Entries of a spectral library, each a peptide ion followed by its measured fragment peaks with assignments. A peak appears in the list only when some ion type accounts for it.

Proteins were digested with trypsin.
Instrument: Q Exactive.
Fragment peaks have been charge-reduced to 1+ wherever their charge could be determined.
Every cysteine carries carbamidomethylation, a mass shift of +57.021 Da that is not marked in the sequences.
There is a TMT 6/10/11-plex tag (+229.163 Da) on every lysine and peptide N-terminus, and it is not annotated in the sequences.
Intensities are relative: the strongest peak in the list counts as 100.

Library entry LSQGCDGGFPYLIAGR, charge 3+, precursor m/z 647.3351
120.081 100 imm. F
133.043 8 imm. C(cam)
136.076 24 imm. Y
158.093 10 y1-NH3
175.119 29 y1
230.170 100 intact tag
286.151 8 y3-NH3
303.177 13 y3
315.259 13 a1
343.254 24 b1
374.208 27 internal-PYL
412.276 6 b2-H2O
416.261 22 y4
430.287 22 b2
529.346 36 y5
558.346 23 b3
597.356 5 b4-H2O
615.367 18 b4
692.412 19 y6
747.402 7 a5
775.391 7 b5
789.462 79 y7
890.424 17 b6
947.446 15 b7
976.471 8 a8
1004.467 34 b8
1050.570 7 y10
Reliability: 99%